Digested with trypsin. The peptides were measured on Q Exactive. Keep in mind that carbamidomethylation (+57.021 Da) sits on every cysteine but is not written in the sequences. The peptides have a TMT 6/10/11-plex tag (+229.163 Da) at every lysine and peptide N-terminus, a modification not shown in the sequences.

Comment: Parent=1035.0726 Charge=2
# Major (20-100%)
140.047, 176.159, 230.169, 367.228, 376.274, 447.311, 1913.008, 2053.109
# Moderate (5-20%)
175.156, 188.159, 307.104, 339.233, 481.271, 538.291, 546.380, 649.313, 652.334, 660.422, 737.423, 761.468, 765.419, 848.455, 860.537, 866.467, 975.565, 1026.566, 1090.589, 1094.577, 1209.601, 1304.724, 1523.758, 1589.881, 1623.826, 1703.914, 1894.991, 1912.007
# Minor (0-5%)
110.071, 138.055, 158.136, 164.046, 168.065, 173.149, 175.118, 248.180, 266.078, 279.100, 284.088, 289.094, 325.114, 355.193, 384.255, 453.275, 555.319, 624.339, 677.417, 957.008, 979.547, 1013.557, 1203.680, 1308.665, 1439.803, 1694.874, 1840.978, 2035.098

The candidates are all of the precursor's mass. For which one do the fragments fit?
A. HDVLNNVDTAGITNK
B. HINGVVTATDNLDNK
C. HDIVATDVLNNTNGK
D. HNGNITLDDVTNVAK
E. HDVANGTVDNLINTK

HNGNITLDDVTNVAK, listed as D. Totals of matched b and y ions: 4 for A, 2 for B, 3 for C, 21 for D and 2 for E.

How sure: confident, 99%
Assignments: 376.274 y1 +K | 447.311 y2 +A | 546.380 y3 +V | 660.422 y4 +N | 761.468 y5 +T | 860.537 y6 +V | 975.565 y7 +D | 1090.589 y8 +D | 1203.680 y9 +L | 1304.724 y10 +T | 367.228 b1 +H | 481.271 b2 +N | 538.291 b3 +G | 652.334 b4 +N | 765.419 b5 +I | 866.467 b6 +T | 979.547 b7 +L | 1094.577 b8 +D | 1209.601 b9 +D | 1308.665 b10 +V | 1523.758 b12 +TN | 848.455 b6-H2O | 339.233 a1 | 453.275 a2 | 624.339 a4 | 737.423 a5 | 1026.566 parent-NH3++ | 110.071 imm H | 230.169 tag ion